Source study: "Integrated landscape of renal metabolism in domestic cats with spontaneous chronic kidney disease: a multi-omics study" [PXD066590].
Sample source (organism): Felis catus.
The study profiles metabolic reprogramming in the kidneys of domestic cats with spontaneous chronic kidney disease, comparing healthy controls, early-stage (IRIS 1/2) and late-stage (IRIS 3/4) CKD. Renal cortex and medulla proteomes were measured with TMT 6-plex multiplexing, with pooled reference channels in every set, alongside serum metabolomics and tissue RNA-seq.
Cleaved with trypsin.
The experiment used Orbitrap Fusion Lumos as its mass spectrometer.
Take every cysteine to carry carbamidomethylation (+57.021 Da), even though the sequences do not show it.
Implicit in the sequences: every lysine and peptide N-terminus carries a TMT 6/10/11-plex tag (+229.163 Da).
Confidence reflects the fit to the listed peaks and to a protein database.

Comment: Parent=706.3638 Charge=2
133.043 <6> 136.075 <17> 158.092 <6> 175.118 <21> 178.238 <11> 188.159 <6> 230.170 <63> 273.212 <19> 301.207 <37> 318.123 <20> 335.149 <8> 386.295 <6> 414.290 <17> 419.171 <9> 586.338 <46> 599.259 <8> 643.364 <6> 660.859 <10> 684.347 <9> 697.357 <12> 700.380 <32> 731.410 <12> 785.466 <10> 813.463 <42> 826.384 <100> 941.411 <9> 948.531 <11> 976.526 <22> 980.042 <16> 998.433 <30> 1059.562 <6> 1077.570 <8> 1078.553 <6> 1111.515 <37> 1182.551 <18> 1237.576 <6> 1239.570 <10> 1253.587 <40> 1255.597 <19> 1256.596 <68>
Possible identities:
  ALGDGGLYTCR (secure, 99%)
Modified residues: only the fixed ones | Error: +0.1 ppm | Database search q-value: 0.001 | Protein match: Ig-like domain-containing protein (A1BG, A0ABI8APP3) | Position in protein: 274-284 | Precursor neutral mass: 1410.713 Da | Termini: one end was not made by the enzyme | Stretches of unproven order: none
Annotation: 133.043 immonium C(cam), 136.075 immonium Y, 158.092 y(1)-17, 175.118 y(1), 230.170 tag ion, 273.212 a(1), 301.207 b(1), 318.123 y(2)-17, 335.149 y(2), 386.295 a(2), 414.290 b(2), 419.171 y(3)-17, 586.338 b(4), 599.259 y(4), 643.364 b(5), 697.357 precursor-18^2, 700.380 b(6), 785.466 a(7), 813.463 b(7), 826.384 y(7), 941.411 y(8), 948.531 a(8), 976.526 b(8), 998.433 y(9), 1059.562 b(9)-18, 1077.570 b(9), 1111.515 y(10)